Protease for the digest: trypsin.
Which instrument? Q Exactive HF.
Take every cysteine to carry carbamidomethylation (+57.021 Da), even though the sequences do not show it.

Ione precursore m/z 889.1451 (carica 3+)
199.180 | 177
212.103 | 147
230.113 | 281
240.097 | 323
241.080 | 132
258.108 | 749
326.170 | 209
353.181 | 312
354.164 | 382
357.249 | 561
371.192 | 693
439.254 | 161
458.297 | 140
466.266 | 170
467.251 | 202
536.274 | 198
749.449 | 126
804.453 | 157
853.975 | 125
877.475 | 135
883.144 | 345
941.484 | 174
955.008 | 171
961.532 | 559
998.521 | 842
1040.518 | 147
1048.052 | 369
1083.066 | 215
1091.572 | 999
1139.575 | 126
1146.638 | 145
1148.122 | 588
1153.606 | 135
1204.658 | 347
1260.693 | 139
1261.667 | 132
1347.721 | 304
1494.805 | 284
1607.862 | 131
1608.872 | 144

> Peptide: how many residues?
Residues: 24.

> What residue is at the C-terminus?
That is lysine (K).

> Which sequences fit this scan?
QEIISVSSDVLFSNGKPDKYTPIK
Match probability: 0.99

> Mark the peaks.
230.113 a2; 240.097 b2-H2O; 241.080 b2-NH3; 258.108 b2; 353.181 b3-H2O; 354.164 b3-NH3; 357.249 y3; 371.192 b3; 458.297 y4; 466.266 b4-H2O; 467.251 b4-NH3; 749.449 y6; 804.453 y14²⁺; 853.975 y15²⁺; 883.144 parent-H2O³⁺; 955.008 y17²⁺; 961.532 y8; 998.521 y18²⁺; 1040.518 b10-H2O; 1048.052 y19²⁺; 1083.066 y20-NH3²⁺; 1091.572 y20²⁺; 1146.638 y10; 1148.122 y21²⁺; 1153.606 b11-H2O; 1204.658 y22²⁺; 1260.693 y11; 1347.721 y12; 1494.805 y13; 1607.862 y14; 1608.872 y14 isotope

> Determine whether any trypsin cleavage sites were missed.
The missed-cleavage count is 1, with no cut after K19.

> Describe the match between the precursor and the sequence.
The m/z calculates to 889.1410, so the error is +4.7 ppm.

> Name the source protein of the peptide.
Apolipophorins (100120378, A0A7M7G5E8), residues 911 to 934.

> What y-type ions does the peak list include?
y3, y4, y6, y8, y10, y11, y12, y13, y14, y15, y17, y18, y19, y20, y21 and y22.